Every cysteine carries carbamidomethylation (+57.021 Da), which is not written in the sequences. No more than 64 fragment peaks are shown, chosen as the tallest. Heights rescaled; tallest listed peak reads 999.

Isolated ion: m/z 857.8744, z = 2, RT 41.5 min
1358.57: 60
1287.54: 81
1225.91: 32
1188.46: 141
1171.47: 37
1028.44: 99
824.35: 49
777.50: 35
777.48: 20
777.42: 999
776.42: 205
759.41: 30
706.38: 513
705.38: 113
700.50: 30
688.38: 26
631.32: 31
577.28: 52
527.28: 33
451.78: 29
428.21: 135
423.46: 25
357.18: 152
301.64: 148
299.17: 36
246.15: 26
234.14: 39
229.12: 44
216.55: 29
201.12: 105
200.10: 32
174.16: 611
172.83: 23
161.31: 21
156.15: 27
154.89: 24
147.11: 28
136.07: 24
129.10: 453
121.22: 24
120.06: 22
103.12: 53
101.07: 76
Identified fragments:
  147.11 y1
  234.14 y2
  577.28 y5
  824.35 y7
  1028.44 y9
  1188.46 y10
  1287.54 y11
  1358.57 y12
  229.12 b2
  357.18 b3
  428.21 b4
  527.28 b5
  129.10 y1-H2O
  201.12 a2
  299.17 internal-QAV
  101.07 imm Q
Suggested sequence: DLQAVCGFSCDDLSK (99%)
Molecular formula: C70H111N19O27S2
Precursor error: +0.2 ppm
Backbone bonds with an ion: 9 of 14
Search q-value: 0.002
Observed mass: 1713.734 Da

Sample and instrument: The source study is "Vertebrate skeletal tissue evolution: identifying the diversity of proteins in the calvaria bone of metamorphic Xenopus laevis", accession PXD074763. Origin (species): Xenopus laevis. Experimental condition: material: calvaria bone (frontoparietal); time: stage NF60 (metamorphic tadpole). Peptides were produced with trypsin as the protease. Measured on Q Exactive HF-X (HCD).